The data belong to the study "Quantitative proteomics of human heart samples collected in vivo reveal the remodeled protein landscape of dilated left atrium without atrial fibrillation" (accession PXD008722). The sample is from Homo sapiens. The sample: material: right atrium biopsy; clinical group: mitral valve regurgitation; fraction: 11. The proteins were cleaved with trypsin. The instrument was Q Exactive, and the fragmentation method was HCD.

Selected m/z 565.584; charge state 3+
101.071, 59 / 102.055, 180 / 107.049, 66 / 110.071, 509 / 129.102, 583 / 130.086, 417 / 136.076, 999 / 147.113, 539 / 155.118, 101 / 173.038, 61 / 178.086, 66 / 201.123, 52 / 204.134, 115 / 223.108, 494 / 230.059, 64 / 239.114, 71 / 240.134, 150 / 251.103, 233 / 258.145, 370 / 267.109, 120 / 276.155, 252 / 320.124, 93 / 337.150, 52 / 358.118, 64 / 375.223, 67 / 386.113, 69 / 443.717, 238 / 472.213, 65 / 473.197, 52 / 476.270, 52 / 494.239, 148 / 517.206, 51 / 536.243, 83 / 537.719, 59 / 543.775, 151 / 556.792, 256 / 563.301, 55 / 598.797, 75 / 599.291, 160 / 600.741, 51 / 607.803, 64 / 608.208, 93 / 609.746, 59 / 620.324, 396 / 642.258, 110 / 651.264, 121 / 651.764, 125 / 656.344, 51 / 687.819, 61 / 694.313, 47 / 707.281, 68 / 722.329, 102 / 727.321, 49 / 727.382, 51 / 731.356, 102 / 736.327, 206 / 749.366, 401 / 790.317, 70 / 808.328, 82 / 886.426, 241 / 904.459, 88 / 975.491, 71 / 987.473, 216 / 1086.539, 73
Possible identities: not identified
Measured neutral mass: 1693.730 Da